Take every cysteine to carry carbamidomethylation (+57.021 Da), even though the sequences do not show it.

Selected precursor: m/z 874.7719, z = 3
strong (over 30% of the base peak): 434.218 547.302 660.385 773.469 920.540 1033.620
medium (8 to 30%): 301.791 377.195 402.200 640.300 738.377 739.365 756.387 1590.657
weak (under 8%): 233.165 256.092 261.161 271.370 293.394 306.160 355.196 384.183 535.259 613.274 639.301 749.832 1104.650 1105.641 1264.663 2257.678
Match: VSNTPSAVDEATADCALFLLLGAMR 90%
Formula: C112H184N30O38S2 | Monoisotopic mass: 2621.2829 Da | Cleavages seen: 11 of 24 | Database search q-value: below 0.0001 | Protein match: Glyoxylate reductase (SMACR_03031, A0A8S8ZVV4) | Location: 124-148 | Observed mass: 2621.294 Da
Fragment matches: [(306.160, "y2"), (377.195, "y3"), (434.218, "y4"), (547.302, "y5"), (660.385, "y6"), (773.469, "y7"), (920.540, "y8"), (1033.620, "y9"), (1104.650, "y10"), (402.200, "b4"), (756.387, "b8"), (384.183, "b4-H2O"), (639.301, "b7-H2O"), (640.300, "b7-NH3"), (738.377, "b8-H2O"), (739.365, "b8-NH3"), (233.165, "int LF-CO"), (261.161, "int LF"), (355.196, "int PSAV")]

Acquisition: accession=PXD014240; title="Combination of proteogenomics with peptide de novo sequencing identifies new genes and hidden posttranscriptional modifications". The analysed material came from Sordaria macrospora. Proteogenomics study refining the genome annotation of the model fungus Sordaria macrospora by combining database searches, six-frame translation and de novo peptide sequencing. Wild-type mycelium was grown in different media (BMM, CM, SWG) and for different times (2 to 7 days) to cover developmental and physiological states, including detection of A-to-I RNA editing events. Recorded for this sample: strain: R19027 (wild type); genotype: wild type; genome: PRJNA391581; material: mycelium; time: 7 days; medium: BMM liquid medium; method: trypsin digestion, pH 8. Enzyme used for proteolysis: trypsin.